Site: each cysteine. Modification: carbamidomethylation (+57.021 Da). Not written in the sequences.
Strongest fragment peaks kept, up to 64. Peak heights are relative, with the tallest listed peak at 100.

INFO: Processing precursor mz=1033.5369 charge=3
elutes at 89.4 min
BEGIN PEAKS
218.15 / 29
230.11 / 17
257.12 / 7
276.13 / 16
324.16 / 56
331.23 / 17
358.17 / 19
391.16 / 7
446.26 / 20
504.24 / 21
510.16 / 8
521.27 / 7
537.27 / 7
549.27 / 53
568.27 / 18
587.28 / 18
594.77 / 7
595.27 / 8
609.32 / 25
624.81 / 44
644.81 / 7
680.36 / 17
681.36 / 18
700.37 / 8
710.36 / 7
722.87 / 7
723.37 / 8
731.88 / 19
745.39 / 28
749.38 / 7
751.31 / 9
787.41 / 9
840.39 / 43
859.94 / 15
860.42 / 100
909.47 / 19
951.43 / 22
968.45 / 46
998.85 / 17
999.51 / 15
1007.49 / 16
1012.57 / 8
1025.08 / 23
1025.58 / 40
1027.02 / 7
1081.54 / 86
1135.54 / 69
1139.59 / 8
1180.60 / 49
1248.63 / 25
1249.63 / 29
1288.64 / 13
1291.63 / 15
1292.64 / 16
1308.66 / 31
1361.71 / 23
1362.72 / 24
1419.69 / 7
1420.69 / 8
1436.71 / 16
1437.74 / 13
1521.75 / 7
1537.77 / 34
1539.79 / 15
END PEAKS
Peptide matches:
  TVPPEPGAPVDFQLLTQQVIQCAYDIAK (probable, 90%)
Mods: only the fixed ones; Precursor mass error: +3.0 ppm; Explained intensity: 49%; Backbone bonds with an ion: 13 of 27; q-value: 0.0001; Measured neutral mass: 3097.589 Da
Peak annotations: y2 (218.15) | int. PPE (324.16) | y3 (331.23) | int. TQQ (358.17) | int. DFQ (391.16) | y4 (446.26) | int. DFQL (504.24) | int. CAYD (510.16) | int. PGAPVD (537.27) | int. PPEPGA (549.27) | int. PVDFQ (587.28) | y5 (609.32) | y6 (680.36) | int. PVDFQL (700.37) | b8 (749.38) | y7 (840.39) | y8-NH3 (951.43) | y8 (968.45) | y9 (1081.54) | y10 (1180.60) | y11-NH3 (1291.63) | y11-NH3 iso1 (1292.64) | y11 (1308.66) | y12-NH3 (1419.69) | y12-NH3 iso1 (1420.69) | y12 (1436.71) | y13 (1537.77)

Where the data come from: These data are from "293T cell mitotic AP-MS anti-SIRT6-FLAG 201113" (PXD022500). Source organism: Homo sapiens. Experimental condition: strain: HEK293T; material: cells; treatment: paclitaxel (mitotic arrest); time: mitosis; medium: DMEM with 10% fetal bovine serum; extract: anti-FLAG immunoprecipitation, in-gel digest. Proteins were cut into peptides with trypsin. Fragmentation was carried out by HCD, with Q Exactive HF as the instrument.